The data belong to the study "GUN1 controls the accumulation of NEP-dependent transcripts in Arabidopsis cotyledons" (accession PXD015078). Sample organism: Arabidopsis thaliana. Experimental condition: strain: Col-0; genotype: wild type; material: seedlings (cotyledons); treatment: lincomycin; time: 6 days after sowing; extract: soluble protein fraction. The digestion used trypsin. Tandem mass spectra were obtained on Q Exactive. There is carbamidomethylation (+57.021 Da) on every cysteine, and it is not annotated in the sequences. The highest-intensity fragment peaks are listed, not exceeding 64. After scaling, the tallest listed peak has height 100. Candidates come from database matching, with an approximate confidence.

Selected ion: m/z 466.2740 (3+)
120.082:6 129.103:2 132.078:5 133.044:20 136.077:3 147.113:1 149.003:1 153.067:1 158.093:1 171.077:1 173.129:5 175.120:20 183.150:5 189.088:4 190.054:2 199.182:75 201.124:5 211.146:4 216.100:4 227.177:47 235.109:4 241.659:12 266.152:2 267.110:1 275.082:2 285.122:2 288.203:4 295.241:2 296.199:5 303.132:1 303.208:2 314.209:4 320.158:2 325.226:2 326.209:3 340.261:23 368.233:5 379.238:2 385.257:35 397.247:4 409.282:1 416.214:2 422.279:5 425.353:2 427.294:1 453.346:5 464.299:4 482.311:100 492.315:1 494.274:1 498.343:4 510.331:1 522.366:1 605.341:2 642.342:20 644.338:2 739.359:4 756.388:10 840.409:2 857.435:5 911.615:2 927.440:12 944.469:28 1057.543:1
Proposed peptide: LILISTNCPPLR - near certain
Modified residues: only the fixed ones
Calculated monoisotopic mass: 1395.7908 Da
Precursor mass error: +6.7 ppm
Explained intensity: 88%
Bonds covered: 10 of 11
Protein: Large ribosomal subunit protein eL30y (RPL30B, Q8VZ19)
Residues: 45-56
Order not fixed by the main ion series: none
Peak identities: y1 175.120, y2 288.203, y3 385.257, y4 482.311, y4(2+) 241.659, y5 642.342, y6 756.388, y7 857.435, y8 944.469, y9 1057.543, b2 227.177, b3 340.261, b4 453.346, y1-NH3 158.093, y3-NH3 368.233, y4-H2O 464.299, y6-NH3 739.359, y7-NH3 840.409, y8-NH3 927.440, b5-H2O 522.366, a2 199.182, a4 425.353, internal-ST-H2O 171.077, internal-IS-CO 173.129, internal-PL-CO 183.150, internal-ST 189.088, internal-IS 201.124, internal-PL 211.146, internal-TN 216.100, internal-NC 275.082, internal-STN-H2O 285.122, internal-LIS-H2O 296.199, internal-STN 303.132, internal-LIS 314.209, internal-ISTN 416.214, internal-ILIS 427.294, imm C(cam) 133.044